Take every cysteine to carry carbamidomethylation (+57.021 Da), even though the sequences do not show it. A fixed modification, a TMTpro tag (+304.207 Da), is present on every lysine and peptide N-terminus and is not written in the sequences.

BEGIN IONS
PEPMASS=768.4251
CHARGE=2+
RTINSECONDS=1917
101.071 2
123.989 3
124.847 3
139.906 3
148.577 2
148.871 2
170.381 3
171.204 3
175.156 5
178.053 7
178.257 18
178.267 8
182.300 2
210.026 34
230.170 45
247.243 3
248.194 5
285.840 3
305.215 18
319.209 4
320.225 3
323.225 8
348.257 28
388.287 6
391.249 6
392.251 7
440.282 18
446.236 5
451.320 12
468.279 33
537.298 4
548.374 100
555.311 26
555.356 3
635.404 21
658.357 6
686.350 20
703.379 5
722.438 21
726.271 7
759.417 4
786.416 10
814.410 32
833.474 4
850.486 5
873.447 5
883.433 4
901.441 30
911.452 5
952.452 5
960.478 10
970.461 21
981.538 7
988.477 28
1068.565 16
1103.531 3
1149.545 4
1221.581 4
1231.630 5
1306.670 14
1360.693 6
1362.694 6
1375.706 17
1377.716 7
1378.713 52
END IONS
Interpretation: YSMQSSPK
Certainty: 99%
PTMs: only the fixed ones; Theoretical neutral mass: 1534.8311 Da; Error: +3.0 ppm; Intensity explained: 55%
Matched peaks: 451.320 [y1+], 548.374 [y2+], 635.404 [y3+], 722.438 [y4+], 981.538 [y6+], 1068.565 [y7+], 468.279 [b1+], 555.311 [b2+], 686.350 [b3+], 814.410 [b4+], 901.441 [b5+], 988.477 [b6+], 833.474 [y5-NH3+], 537.298 [b2-H2O+], 883.433 [b5-H2O+], 970.461 [b6-H2O+], 440.282 [a1+], 658.357 [a3+], 786.416 [a4+], 873.447 [a5+], 960.478 [a6+], 759.417 [prec-H2O++], 101.071 [immonium Q], 305.215 [whole tag]

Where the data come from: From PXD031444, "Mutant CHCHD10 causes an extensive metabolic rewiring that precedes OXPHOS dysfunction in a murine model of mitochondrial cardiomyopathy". Species: Mus musculus. The sample: material: heart. Digest: trypsin. Fragmentation: HCD; instrument: Orbitrap Fusion Lumos.